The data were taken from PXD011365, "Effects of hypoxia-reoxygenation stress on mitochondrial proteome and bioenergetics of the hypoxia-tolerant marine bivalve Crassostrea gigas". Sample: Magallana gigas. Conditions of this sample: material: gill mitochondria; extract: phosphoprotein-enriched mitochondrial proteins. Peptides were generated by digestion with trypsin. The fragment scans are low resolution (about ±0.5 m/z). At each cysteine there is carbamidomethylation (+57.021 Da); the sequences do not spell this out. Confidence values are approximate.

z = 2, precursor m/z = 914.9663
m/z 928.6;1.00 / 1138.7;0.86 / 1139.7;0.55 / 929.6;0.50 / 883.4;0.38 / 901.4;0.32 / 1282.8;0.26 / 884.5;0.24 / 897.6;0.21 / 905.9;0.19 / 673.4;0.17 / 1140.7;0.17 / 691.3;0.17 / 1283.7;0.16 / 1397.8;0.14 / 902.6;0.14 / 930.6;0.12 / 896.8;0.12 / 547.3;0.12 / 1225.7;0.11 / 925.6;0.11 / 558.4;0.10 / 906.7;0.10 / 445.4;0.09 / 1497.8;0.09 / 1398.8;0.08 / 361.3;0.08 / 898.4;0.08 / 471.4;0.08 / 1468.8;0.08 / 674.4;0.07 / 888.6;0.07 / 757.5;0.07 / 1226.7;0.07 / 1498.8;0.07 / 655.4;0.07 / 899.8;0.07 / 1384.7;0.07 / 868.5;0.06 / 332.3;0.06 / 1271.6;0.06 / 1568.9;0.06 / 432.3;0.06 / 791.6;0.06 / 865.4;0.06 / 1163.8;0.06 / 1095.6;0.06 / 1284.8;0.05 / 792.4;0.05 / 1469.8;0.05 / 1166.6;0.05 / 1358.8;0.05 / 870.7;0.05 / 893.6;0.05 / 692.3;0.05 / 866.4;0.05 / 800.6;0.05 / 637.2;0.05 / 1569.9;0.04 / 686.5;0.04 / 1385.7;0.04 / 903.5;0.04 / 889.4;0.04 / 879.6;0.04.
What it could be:
* CSLADGSPIPCLLLANK: 99%
Mods: only the fixed ones
Fragment assignments:
m/z 928.6;1.00 y8 / 1138.7;0.86 y10 / 1139.7;0.55 y10 M+1 / 929.6;0.50 y8 M+1 / 883.4;0.38 b9-H2O / 901.4;0.32 b9 / 1282.8;0.26 y12 / 884.5;0.24 b9-H2O M+1 / 897.6;0.21 none / 905.9;0.19 parent-H2O^2+ / 673.4;0.17 b7-H2O / 1140.7;0.17 none / 691.3;0.17 b7 / 1283.7;0.16 y12 M+1 / 1397.8;0.14 y13 / 902.6;0.14 b9 M+1 / 930.6;0.12 none / 896.8;0.12 none / 547.3;0.12 b5 / 1225.7;0.11 y11 / 925.6;0.11 none / 558.4;0.10 y5 / 906.7;0.10 none / 445.4;0.09 y4 / 1497.8;0.09 b14 / 1398.8;0.08 y13 M+1 / 361.3;0.08 b3 / 898.4;0.08 none / 471.4;0.08 none / 1468.8;0.08 y14 / 674.4;0.07 b7-H2O M+1 / 888.6;0.07 none / 757.5;0.07 none / 1226.7;0.07 y11 M+1 / 1498.8;0.07 b14 M+1 / 655.4;0.07 none / 899.8;0.07 none / 1384.7;0.07 b13 / 868.5;0.06 none / 332.3;0.06 y3 / 1271.6;0.06 b12 / 1568.9;0.06 b15 / 432.3;0.06 b4 / 791.6;0.06 y15^2+ / 865.4;0.06 none / 1163.8;0.06 none / 1095.6;0.06 none / 1284.8;0.05 none / 792.4;0.05 none / 1469.8;0.05 none / 1166.6;0.05 none / 1358.8;0.05 none / 870.7;0.05 none / 893.6;0.05 none / 692.3;0.05 b7 M+1 / 866.4;0.05 none / 800.6;0.05 none / 637.2;0.05 none / 1569.9;0.04 b15 M+1 / 686.5;0.04 none / 1385.7;0.04 b13 M+1 / 903.5;0.04 none / 889.4;0.04 none / 879.6;0.04 none.